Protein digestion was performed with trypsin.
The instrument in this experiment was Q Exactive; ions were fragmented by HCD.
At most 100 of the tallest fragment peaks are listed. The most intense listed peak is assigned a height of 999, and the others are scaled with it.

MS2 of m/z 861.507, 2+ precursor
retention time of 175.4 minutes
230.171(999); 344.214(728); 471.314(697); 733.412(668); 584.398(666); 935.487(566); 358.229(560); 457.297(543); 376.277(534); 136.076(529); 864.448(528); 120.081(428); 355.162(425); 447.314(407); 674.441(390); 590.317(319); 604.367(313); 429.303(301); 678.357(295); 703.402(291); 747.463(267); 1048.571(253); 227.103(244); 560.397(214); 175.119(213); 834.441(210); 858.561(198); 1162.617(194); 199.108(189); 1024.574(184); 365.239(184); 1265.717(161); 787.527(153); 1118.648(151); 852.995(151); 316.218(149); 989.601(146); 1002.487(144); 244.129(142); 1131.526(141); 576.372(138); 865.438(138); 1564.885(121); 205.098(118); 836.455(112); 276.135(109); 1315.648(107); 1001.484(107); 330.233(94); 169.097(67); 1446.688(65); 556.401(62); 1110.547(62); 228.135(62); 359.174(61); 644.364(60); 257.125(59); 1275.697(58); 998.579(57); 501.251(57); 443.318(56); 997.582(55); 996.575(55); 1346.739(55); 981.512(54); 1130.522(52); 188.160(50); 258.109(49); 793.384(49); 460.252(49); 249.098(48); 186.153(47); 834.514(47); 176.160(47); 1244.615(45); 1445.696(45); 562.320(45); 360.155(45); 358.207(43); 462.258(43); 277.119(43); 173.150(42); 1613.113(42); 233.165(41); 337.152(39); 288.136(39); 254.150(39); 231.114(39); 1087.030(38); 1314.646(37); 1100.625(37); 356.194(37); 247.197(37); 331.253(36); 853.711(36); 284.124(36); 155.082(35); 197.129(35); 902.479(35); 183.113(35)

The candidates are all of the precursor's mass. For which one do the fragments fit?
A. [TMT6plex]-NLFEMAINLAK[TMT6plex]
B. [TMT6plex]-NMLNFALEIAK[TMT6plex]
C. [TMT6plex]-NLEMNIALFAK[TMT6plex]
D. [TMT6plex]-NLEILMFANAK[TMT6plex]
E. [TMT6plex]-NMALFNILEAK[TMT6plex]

Option A. The b and y ions that match come to 19 for A, 7 for B, 7 for C, 7 for D and 5 for E.

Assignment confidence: very strong
Assignments: 120.081 is F immonium, 228.135 is internal IN, 230.171 is tag ion, 277.119 is internal FE, 316.218 is a1, 344.214 is b1, 376.277 is y1, 429.303 is a2, 447.314 is y2, 457.297 is b2, 560.397 is y3, 576.372 is a3, 604.367 is b3, 674.441 is y4, 733.412 is b4, 787.527 is y5, 836.455 is a5, 852.995 is precursor-NH3²⁺, 858.561 is y6, 864.448 is b5, 935.487 is b6, 989.601 is y7, 1048.571 is b7, 1100.625 is y8-H2O, 1118.648 is y8, 1162.617 is b8, 1265.717 is y9, 1275.697 is b9, 1346.739 is b10